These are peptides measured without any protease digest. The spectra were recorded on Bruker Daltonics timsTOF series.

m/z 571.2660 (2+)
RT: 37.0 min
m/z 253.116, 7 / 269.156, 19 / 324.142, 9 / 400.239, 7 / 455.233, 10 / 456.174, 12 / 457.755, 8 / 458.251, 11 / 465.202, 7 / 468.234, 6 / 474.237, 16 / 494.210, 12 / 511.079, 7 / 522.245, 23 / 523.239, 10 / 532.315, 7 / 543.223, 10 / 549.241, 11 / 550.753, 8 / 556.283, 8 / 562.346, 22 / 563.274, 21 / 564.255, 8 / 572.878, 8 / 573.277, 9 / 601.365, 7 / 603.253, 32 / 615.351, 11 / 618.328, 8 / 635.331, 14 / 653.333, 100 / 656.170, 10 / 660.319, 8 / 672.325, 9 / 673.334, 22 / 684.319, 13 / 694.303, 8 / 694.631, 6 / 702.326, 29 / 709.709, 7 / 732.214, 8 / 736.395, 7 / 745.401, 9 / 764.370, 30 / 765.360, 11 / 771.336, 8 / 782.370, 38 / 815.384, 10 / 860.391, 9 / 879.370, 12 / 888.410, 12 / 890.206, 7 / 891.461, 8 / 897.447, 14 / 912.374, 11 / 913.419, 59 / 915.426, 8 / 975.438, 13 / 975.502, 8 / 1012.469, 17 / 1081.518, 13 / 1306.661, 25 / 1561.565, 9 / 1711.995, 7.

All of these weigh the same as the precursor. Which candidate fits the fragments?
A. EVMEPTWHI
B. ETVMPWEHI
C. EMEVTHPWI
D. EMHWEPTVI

A
Matches among the b and y ions: 7 for A, 2 for B, 2 for C and 2 for D.

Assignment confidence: very strong
What each peak is: 653.333 [y5], 913.419 [y7], 782.370 [y6], 764.370 [y6-18], 522.245 [int. PTWH], 269.156 [y2], 1012.469 [y8], 635.331 [y5-18], 523.239 [int. PTWH M+1], 455.233 [y3], 556.283 [y4]